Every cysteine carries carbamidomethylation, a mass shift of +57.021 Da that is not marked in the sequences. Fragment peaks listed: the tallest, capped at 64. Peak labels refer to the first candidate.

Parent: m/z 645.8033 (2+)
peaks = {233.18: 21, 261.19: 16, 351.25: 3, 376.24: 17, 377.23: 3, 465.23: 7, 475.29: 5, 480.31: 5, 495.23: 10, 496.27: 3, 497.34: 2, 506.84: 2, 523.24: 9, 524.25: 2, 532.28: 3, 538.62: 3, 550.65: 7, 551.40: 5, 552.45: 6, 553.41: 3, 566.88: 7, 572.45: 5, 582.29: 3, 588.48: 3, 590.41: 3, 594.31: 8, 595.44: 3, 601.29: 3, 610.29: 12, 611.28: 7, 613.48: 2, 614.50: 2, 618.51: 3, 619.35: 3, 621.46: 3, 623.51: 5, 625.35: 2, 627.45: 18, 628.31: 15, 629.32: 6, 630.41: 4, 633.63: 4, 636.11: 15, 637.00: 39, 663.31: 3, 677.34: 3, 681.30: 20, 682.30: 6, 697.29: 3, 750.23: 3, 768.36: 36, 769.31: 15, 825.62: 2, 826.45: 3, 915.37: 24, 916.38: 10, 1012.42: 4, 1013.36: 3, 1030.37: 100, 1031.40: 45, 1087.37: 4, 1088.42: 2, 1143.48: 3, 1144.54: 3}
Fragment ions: y(3) (351.25); y(4) (465.23); y(5) (594.31); y(6) (681.30); y(7) (768.36); y(8) (915.37); y(9) (1030.37); y(10) (1143.48); b(2) (261.19); b(3) (376.24); b(4) (523.24); b(5) (610.29); b(6) (697.29); b(7) (826.45); b(9) (1087.37); b(10) (1144.54); y(6)-H2O (663.31); y(9)-H2O (1012.42); a(2) (233.18); a(4) (495.23); a(5) (582.29); precursor-H2O 2+ (637.00); b(3) iso1 (377.23); b(4) iso1 (524.25); y(5) iso1 (595.44); y(6) iso1 (682.30); y(7) iso1 (769.31); y(8) iso1 (916.38); y(9) iso1 (1031.40); b(9) iso1 (1088.42)
Candidates:
  FIDFSSENFGK	99%
Precursor error: -0.6 ppm
Order not fixed by the main ion series: none

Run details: Taxonomy: Magallana gigas. Experimental condition: material: gill mitochondria; extract: phosphoprotein-enriched mitochondrial proteins. Enzyme used for proteolysis: trypsin. Fragment m/z values are accurate only to about 0.5.